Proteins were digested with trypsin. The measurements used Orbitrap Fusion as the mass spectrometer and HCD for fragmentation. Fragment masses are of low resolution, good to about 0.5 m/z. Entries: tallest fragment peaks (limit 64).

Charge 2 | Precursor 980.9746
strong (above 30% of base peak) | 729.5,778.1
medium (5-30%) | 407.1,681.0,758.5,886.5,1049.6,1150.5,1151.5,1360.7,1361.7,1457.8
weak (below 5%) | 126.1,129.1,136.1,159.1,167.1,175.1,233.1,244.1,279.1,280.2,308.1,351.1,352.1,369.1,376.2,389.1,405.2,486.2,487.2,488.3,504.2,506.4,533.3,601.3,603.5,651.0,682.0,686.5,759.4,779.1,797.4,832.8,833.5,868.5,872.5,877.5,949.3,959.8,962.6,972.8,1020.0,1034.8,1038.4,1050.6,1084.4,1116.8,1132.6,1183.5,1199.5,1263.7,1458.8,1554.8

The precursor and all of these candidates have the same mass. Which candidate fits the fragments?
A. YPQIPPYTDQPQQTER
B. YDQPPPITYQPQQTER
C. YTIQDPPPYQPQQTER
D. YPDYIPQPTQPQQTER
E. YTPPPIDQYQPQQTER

The answer is YDQPPPITYQPQQTER, option B. The b and y ion matches total 7 for A, 18 for B, 7 for C, 8 for D and 6 for E.

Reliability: 99%
Peak annotations: {"175.1": "y1", "279.1": "b2", "405.2": "y3", "407.1": "b3", "486.2": "b4-H2O", "504.2": "b4", "533.3": "y4", "601.3": "b5", "681.0": "y11^2", "729.5": "y12^2", "758.5": "y6", "759.4": "y6 13C", "778.1": "y13^2", "868.5": "y7-H2O", "886.5": "y7", "1049.6": "y8", "1050.6": "y8 13C", "1150.5": "y9", "1151.5": "y9 13C", "1263.7": "y10", "1360.7": "y11", "1361.7": "y11 13C", "1457.8": "y12", "1458.8": "y12 13C"}